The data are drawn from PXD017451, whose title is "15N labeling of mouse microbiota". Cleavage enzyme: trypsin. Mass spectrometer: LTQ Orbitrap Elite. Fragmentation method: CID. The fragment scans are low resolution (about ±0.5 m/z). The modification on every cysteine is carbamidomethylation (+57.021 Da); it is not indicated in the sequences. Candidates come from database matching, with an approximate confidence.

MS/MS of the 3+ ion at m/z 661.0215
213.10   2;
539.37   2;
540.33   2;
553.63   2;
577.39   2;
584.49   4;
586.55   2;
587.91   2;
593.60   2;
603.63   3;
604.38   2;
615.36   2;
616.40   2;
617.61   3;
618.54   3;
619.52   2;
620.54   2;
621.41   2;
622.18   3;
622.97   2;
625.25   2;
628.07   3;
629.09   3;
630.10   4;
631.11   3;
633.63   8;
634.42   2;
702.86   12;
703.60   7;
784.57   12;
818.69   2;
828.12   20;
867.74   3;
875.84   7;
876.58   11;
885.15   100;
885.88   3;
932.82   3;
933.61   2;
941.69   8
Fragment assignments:
885.15: y16^2
828.12: y15^2
702.86: y13^2
784.57: y14^2
941.69: y17^2
867.74: b16^2
616.40: b6-H2O
Possible peptides:
- VLNSYGISSIEEAEKITK | 0.99
PTMs: none
Chemical formula: C87H145N21O31
Monoisotopic mass: 1980.0415 Da
Error: +0.6 ppm
Explained intensity: 61%
Bond coverage: 6 of 17
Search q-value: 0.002
Precursor neutral mass: 1980.043 Da
Termini: one end was not made by the enzyme